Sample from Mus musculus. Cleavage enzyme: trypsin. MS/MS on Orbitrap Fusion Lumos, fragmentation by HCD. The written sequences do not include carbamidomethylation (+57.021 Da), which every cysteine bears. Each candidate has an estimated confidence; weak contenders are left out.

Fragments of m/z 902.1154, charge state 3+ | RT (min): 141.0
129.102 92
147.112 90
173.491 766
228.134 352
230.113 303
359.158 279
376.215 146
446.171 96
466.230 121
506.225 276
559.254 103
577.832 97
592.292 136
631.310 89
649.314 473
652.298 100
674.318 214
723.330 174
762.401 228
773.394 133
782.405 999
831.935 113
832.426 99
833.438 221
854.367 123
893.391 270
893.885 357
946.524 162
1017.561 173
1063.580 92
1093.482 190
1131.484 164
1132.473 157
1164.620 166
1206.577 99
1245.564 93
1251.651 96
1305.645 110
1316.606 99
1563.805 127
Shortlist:
  TQEFPAPAAETGAETSVALALGTDTQK [99%]
Mods: none
Backbone bonds with an ion: 13 of 26
Species: Mus musculus
Peak annotations:
129.102,y1-H2O
147.112,y1
230.113,b2
359.158,b3
376.215,y3
506.225,b4
592.292,y5
631.310,y6-H2O
649.314,y6
674.318,b6
762.401,y7
831.935,y17++
833.438,y8
946.524,y9
1017.561,y10
Probably co-isolated: LNMEAINYMAADGDFK [z=2] - b2 228.134, y4 466.230, b5 559.254, y6 652.298, y7 723.330, y8 854.367, y10 1131.484